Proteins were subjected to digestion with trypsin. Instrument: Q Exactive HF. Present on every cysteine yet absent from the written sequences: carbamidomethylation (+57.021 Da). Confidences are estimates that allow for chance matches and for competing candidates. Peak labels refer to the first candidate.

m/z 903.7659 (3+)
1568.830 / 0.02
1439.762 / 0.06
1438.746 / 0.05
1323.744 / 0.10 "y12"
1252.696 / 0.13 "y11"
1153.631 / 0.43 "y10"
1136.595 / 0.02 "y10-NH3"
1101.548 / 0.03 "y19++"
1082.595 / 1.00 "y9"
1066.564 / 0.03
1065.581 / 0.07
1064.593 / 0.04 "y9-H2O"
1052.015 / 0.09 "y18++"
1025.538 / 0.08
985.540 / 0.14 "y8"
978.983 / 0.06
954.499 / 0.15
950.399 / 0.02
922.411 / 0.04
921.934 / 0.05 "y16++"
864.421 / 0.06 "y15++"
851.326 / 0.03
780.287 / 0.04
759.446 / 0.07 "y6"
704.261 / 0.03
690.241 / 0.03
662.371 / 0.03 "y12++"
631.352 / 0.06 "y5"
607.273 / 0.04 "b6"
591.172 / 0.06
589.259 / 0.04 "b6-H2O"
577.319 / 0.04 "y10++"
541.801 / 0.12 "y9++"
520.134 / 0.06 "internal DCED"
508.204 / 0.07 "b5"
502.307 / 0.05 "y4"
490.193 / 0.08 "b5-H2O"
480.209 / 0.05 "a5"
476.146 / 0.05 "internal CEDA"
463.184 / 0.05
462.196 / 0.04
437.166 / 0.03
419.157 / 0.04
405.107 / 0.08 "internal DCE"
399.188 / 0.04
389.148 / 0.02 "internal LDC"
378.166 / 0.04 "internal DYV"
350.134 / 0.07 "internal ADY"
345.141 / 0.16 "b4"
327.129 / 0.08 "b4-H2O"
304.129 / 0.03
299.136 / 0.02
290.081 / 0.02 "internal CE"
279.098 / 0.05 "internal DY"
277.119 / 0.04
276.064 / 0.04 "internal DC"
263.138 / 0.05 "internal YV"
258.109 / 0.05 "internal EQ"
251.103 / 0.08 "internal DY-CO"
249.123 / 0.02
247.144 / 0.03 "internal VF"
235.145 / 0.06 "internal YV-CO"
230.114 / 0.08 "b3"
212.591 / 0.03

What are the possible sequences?
1. SAADYVFLDCEDAVAPPEKEQARK, 0.99

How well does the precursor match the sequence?
The calculated value is m/z 903.7657, and the resulting error is +0.2 ppm.

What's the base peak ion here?
The signal at m/z 1082.595 corresponds to y9, namely the last 9 residues (PPEKEQARK), charge 1+.

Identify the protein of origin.
Beta-methylmalyl-CoA/L-malyl-CoA lyase (SAMN04488557_3113, A0A1I7NRV7, Hyphomicrobium facile), residues 34 to 57; the same sequence is also encoded elsewhere (other genes: 1).